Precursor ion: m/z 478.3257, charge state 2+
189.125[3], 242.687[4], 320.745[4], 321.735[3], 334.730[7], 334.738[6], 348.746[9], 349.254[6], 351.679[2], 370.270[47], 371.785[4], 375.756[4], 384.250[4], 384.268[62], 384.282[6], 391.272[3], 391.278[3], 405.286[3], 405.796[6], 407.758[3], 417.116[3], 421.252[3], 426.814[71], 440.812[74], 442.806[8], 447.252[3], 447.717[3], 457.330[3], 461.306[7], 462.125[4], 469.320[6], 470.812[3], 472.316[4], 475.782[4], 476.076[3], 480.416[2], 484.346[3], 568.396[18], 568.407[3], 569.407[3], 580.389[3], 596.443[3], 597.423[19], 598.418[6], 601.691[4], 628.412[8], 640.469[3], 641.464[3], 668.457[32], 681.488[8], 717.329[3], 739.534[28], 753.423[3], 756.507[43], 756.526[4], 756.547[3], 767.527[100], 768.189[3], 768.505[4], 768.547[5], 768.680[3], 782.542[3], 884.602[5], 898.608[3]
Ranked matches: {"AKKRIAVIG": "secure, 99%"}
Modified residues: none
Elemental formula: C43H82N14O10
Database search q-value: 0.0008
Source protein: Flavin-containing monooxygenase 5 (Fmo5, P97872)
Protein's organism: Mus musculus
Residues the ladder does not order: none
Peak annotations: 767.527 [b7], 440.812 [b8^2], 384.268 [b7^2], 756.507 [y7], 668.457 [b6], 739.534 [a7], 597.423 [b5], 628.412 [y6], 442.806 [y8^2], 334.730 [b6^2], 469.320 [parent-H2O^2], 884.602 [y8], 375.756 [b7-NH3^2], 472.316 [y5], 580.389 [b5-NH3], 189.125 [y2]

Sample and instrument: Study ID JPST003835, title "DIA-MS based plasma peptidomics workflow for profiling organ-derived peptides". In terms of species, the sample is from Mus musculus. Sample details: material: liver; extract: endogenous peptide extract. Protease: none. The spectra were recorded on timsTOF HT.